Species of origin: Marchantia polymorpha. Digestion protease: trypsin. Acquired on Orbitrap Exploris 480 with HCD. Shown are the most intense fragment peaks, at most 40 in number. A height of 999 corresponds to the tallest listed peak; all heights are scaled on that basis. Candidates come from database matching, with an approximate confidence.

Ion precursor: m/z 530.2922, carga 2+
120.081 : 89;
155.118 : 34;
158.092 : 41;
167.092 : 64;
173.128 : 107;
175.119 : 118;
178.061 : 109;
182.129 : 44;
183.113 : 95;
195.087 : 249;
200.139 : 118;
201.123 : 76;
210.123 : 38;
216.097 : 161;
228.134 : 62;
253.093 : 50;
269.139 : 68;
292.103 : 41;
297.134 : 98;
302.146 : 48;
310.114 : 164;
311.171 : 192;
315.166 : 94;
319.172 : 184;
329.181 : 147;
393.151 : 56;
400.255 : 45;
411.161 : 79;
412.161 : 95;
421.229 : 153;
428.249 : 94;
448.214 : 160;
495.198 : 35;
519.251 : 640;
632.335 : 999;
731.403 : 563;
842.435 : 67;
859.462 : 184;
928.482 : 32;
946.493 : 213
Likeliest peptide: LSQVIAESGR
Match confidence: very strong, 99%
Modified residues: none
Molecular formula: C44H78N14O16
Calculated mass: 1058.5720 Da
Precursor error: -2.1 ppm
Cleavages seen: 8 of 9
Observed mass: 1058.570 Da
Residues whose order the peaks leave open: S8-G9
Fragment annotation: 158.092 -> y1-17 | 173.128 -> a2 | 175.119 -> y1 | 183.113 -> b2-18 | 200.139 -> int. QV-28 | 201.123 -> b2 | 216.097 -> int. SQ | 228.134 -> int. QV | 302.146 -> y3-17 | 311.171 -> b3-18 | 315.166 -> int. SQV | 319.172 -> y3 | 329.181 -> b3 | 400.255 -> a4 | 421.229 -> y8-18^2 | 428.249 -> b4 | 448.214 -> y4 | 519.251 -> y5 | 632.335 -> y6 | 731.403 -> y7 | 842.435 -> y8-17 | 859.462 -> y8 | 928.482 -> y9-18 | 946.493 -> y9